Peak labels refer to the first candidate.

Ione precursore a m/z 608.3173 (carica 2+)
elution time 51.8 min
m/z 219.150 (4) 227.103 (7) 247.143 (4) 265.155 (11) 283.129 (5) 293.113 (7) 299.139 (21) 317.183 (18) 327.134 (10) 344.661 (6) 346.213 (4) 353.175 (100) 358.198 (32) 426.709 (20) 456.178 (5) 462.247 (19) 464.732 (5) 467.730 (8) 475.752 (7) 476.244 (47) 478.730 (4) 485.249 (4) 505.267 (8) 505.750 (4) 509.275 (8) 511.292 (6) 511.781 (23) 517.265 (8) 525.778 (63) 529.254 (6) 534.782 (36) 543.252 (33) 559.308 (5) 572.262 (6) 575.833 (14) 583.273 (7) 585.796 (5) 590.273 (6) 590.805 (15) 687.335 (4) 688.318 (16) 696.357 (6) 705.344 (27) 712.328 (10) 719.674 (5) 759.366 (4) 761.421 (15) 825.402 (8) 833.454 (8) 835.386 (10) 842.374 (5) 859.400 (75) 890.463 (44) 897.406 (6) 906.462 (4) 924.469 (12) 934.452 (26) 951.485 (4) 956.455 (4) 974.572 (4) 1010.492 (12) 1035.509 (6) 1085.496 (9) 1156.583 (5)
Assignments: 265.155 y2 +VF, 511.292 y4 +FV, 705.344 b5, 353.175 b5²⁺, 426.709 b6²⁺ +F, 951.485 b7 +V, 476.244 b7²⁺, 525.778 b8²⁺ +V, 247.143 y2-H2O, 346.213 y3-H2O, 687.335 b5-H2O, 688.318 b5-NH3, 344.661 b5-NH3²⁺, 835.386 b6-NH3, 934.452 b7-NH3, 467.730 b7-NH3²⁺, 517.265 b8-NH3²⁺
Best hit: RRYNDFVVF
Posterior probability: 0.99
PTMs: none
Calculated mass: 1214.6196 Da
Precursor mass error: +0.3 ppm
Explained intensity: 39%
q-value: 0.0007
Organism: Homo sapiens
Neutral mass: 1214.620 Da
Another precursor seems to contribute: YYEKQFPEI, charge 2, m/z 608.80; its peaks: 327.134 b2, 358.198 y3, 456.178 b3, 505.267 y4, 712.328 b5, 761.421 y6, 859.400 b6, 890.463 y7, 956.455 b7, 1085.496 b8

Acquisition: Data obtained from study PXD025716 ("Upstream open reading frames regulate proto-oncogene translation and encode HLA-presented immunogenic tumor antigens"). This sample is of Homo sapiens origin. Experimental condition: material: CD34-enriched hematopoietic progenitor cells from mobilized blood; clinical group: benign (no hematological malignancy); extract: HLA class I peptides (W6/32 immunoaffinity); method: nano-LC-MS/MS, Orbitrap Fusion Lumos, CID, positive. Keep in mind that nobody digested this sample with a protease before measuring it. Precursors were fragmented using CID.